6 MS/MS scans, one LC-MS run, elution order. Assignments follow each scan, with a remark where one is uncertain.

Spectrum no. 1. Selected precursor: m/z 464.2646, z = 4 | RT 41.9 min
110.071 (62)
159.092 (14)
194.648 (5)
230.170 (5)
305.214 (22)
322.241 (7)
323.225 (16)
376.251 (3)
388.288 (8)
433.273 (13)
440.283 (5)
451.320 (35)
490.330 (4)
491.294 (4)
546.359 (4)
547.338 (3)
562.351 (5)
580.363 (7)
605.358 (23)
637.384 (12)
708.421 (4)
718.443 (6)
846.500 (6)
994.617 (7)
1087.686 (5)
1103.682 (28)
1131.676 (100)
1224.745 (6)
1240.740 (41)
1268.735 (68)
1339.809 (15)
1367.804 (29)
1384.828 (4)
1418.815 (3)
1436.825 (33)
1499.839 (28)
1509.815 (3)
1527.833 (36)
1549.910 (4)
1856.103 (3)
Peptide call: K[+304.2071]GDLQWNAGEK[+304.2071] [90%]; else [+304.2071]-KGDLQWNAGEK[+304.2071] [5%]
Same sequence; the site is what is uncertain.
Fragment matches for the first candidate: 451.32: y1+, 580.36: y2+, 637.38: y3+, 708.42: y4+, 490.33: b2+, 605.36: b3+, 718.44: b4+, 846.50: b5+, 562.35: y2-H2O+, 159.09: Imm-W, 305.21: tag ion

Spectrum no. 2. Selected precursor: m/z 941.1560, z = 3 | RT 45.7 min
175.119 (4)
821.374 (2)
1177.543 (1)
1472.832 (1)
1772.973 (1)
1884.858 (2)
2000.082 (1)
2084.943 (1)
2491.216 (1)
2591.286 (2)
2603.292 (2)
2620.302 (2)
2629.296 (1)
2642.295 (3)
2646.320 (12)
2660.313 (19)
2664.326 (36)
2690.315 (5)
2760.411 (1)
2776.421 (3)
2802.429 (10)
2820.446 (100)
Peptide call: [+304.2071]-K[+304.2071]AEGAALSNATGAVESTSQAGDR, carrying a sodium ion in place of a proton (+21.982 Da) at an undetermined site [40%]
Fragment matches: 175.12: y1+, 821.37: y8+, 1177.54: y12+, 2084.94: y22+, 1472.83: b9+, 1772.97: b13+

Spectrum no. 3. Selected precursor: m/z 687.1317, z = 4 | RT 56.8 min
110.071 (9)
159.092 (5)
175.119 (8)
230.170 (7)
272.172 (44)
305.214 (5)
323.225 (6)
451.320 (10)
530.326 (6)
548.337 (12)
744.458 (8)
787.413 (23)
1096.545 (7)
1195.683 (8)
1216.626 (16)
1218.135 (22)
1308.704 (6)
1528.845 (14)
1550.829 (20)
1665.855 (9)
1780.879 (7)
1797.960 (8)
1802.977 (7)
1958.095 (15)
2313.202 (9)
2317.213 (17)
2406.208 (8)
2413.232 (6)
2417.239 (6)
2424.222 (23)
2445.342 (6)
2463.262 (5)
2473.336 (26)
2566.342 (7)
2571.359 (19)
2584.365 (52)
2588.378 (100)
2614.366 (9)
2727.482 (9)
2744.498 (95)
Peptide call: [+304.2071]-K[+304.2071]LDDDK[+304.2071]PPDIC[+57.0215]LEPR with a sodium ion in place of a proton (+21.982 Da); the site is not settled [90%]
Fragment matches: 175.12: y1+, 272.17: y2+, 787.41: y6+, 1096.55: y9+, 1528.85: y10+, 1665.86: y11+, 1780.88: y12+, 305.21: tag ion

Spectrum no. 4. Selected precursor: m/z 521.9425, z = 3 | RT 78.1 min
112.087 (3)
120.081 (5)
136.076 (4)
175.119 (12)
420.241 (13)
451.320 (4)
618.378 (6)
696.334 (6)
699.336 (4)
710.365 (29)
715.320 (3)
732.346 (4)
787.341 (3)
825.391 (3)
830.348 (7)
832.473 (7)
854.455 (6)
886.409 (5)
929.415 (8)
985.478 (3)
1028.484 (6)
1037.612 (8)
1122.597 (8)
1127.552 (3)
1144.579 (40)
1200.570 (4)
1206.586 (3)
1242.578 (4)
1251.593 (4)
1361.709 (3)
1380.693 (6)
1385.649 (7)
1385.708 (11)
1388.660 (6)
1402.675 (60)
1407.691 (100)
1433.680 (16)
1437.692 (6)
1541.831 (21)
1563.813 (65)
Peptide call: [+304.2071]-DVVVDLVC[+57.0215]YR with a sodium ion in place of a proton (+21.982 Da); the site is not settled [40%]
Fragment matches: 175.12: y1+, 710.37: y5+, 1144.58: y9+, 420.24: b1+, 618.38: b3+, 854.46: b5+, 830.35: y6-NH3+, 929.42: y7-NH3+, 1028.48: y8-NH3+, 1127.55: y9-NH3+, 1563.81: precursor+, 112.09: Imm-R-NH3, 136.08: Imm-Y

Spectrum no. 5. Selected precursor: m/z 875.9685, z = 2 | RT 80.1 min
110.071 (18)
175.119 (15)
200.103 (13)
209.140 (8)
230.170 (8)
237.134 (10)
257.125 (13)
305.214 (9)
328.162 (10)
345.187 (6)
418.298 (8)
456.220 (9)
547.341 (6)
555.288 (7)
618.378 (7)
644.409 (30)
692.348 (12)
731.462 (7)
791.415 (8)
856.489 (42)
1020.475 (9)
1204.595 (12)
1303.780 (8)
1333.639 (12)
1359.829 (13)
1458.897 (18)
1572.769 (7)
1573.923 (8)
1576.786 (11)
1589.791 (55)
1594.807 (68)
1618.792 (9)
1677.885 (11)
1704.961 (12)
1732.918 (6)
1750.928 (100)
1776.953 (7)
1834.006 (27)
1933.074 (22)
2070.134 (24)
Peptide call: [+304.2071]-LEALGTGW[+15.9949]EELGR [35%]
Fragment matches: 175.12: y1+, 1020.48: y9+, 1204.60: y11+, 1333.64: y12+, 418.30: b1+, 547.34: b2+, 618.38: b3+, 731.46: b4+, 1750.93: precursor+, 305.21: tag ion

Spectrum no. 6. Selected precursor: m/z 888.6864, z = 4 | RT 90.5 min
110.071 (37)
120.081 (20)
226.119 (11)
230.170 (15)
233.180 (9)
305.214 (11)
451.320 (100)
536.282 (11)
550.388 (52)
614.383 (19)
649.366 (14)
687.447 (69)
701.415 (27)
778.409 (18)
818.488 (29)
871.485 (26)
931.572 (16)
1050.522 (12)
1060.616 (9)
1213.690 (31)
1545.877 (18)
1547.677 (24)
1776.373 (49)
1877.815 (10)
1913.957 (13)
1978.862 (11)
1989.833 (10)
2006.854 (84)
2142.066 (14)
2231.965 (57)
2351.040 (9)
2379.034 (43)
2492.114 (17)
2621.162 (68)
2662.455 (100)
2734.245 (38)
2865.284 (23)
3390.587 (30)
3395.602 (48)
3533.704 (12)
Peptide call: [+304.2071]-AC[+57.0215]IENGTSC[+57.0215]IDIC[+57.0215]GEPQFLELMHVK[+304.2071] and a sodium ion in place of a proton (+21.982 Da), position not fixed by the fragments [90%]
Fragment matches: 451.32: y1+, 550.39: y2+, 687.45: y3+, 818.49: y4+, 931.57: y5+, 1060.62: y6+, 1545.88: y10+, 2142.07: y15+, 536.28: b2+, 649.37: b3+, 778.41: b4+, 1050.52: b7+, 1547.68: b11+, 1877.82: b14+, 2006.85: b15+, 2231.97: b17+, 2379.03: b18+, 2492.11: b19+, 2621.16: b20+, 2734.25: b21+, 2865.28: b22+, 1989.83: b15-NH3+, 1978.86: a15+, 2351.04: a18+, 1776.37: precursor++, 226.12: int PQ, 110.07: Imm-H, 120.08: Imm-F, 305.21: tag ion

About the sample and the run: Taxonomy: Rattus norvegicus. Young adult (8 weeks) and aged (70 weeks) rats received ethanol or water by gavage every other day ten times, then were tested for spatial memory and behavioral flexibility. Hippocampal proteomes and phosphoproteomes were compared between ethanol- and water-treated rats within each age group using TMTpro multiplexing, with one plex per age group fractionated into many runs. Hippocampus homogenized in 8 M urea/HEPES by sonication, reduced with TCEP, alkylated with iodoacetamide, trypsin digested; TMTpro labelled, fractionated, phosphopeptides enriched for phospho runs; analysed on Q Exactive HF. Conditions of this sample: material: hippocampus; time: young adult (8 weeks old at start); tmt mix: ethanol gavage and water gavage rats; fraction: 24. enzyme=trypsin. The mass spectrometer was Q Exactive HF.